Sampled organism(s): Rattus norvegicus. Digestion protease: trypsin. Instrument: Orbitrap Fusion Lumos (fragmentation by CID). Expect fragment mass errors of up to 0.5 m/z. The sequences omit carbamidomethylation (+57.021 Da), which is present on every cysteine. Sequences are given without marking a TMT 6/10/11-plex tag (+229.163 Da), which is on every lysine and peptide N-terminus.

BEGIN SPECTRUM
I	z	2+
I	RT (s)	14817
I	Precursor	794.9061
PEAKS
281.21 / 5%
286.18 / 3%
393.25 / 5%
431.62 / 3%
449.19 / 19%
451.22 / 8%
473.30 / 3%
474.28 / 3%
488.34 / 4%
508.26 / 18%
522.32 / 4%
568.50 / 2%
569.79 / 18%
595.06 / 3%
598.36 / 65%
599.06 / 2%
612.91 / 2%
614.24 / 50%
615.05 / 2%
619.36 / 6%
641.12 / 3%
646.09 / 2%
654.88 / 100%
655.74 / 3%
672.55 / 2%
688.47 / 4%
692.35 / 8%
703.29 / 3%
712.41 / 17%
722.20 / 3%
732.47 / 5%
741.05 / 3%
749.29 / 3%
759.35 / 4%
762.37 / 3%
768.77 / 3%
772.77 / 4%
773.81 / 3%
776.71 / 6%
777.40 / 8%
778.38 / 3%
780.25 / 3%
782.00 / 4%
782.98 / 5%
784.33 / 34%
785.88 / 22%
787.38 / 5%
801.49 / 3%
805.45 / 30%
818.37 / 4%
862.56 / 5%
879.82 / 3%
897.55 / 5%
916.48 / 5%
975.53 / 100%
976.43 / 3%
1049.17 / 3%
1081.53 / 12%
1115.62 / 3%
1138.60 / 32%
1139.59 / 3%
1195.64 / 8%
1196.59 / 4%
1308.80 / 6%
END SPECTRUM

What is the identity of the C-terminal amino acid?
Residue: phenylalanine (F).

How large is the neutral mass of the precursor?
The value is 1587.798 Da, the product of (m/z − 1.00728) and 2.

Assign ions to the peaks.
- y2, 281.21
- b1, 393.25
- y4, 451.22
- b2, 508.26
- y5, 614.24
- y5 isotope, 615.05
- b4, 692.35
- a5, 777.40
- y7, 784.33
- prec-H2O 2+, 785.88
- b5-H2O, 787.38
- b5, 805.45
- b6, 862.56
- y8, 897.55
- b7, 975.53
- b7 isotope, 976.43
- y10, 1081.53
- b8, 1138.60
- b8 isotope, 1139.59
- b9, 1195.64
- b10, 1308.80

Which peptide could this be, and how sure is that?
YDPSIGIYGLDF (0.99)

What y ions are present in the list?
y2, y4, y5, y7, y8 and y10.

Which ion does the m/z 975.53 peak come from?
That peak, m/z 975.53, is b7: the first 7 residues (YDPSIGI), charge 1+.

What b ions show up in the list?
b1, b2, b4, b5, b6, b7, b8, b9 and b10.

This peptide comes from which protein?
Large ribosomal subunit protein uL5 (Rpl11, P62914), residues 119 to 130.